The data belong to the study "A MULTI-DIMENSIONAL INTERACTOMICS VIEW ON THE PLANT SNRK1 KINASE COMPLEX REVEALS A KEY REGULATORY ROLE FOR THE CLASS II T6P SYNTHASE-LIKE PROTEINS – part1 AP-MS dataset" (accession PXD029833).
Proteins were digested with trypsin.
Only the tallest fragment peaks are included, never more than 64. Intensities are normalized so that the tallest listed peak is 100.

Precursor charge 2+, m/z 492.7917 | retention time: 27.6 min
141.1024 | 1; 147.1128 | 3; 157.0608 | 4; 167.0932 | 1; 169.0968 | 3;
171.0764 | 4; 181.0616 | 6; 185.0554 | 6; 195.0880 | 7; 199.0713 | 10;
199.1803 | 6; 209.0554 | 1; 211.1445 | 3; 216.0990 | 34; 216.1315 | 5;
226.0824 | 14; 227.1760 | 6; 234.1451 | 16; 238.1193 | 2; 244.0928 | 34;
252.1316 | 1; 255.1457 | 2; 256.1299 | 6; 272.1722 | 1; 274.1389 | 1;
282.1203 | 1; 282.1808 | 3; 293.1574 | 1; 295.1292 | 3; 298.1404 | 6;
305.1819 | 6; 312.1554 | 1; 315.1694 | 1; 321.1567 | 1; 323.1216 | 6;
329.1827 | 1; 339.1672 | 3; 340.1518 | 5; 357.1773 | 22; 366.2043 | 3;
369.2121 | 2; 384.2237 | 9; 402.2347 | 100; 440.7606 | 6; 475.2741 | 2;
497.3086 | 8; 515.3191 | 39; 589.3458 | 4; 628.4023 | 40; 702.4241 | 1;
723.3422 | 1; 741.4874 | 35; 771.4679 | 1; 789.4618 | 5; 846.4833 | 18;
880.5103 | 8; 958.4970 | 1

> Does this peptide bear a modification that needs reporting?
Modifications to report: none.

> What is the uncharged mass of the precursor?
It is 983.569 Da, since (m/z − 1.00728) × 2 gives that value.

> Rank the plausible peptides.
NELILPASK 99%

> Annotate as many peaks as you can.
* 141.1024 = int. PA-28
* 147.1128 = y(1)
* 169.0968 = int. PA
* 199.1803 = int. LI-28
* 211.1445 = int. LP
* 216.0990 = a(2)
* 216.1315 = y(2)-18
* 226.0824 = b(2)-18
* 227.1760 = int. LI
* 234.1451 = y(2)
* 238.1193 = int. PAS-18
* 244.0928 = b(2)
* 256.1299 = int. PAS
* 282.1808 = int. LPA
* 305.1819 = y(3)
* 329.1827 = a(3)
* 339.1672 = b(3)-18
* 340.1518 = b(3)-17
* 357.1773 = b(3)
* 369.2121 = int. LPAS
* 384.2237 = y(4)-18
* 402.2347 = y(4)
* 497.3086 = y(5)-18
* 515.3191 = y(5)
* 628.4023 = y(6)
* 741.4874 = y(7)
Another precursor seems to contribute: HGSLGFLPR/2 at m/z 492.28, with b(2) 195.0880, y(2) 272.1722, b(3) 282.1203, y(5) 589.3458, y(7) 789.4618, y(8) 846.4833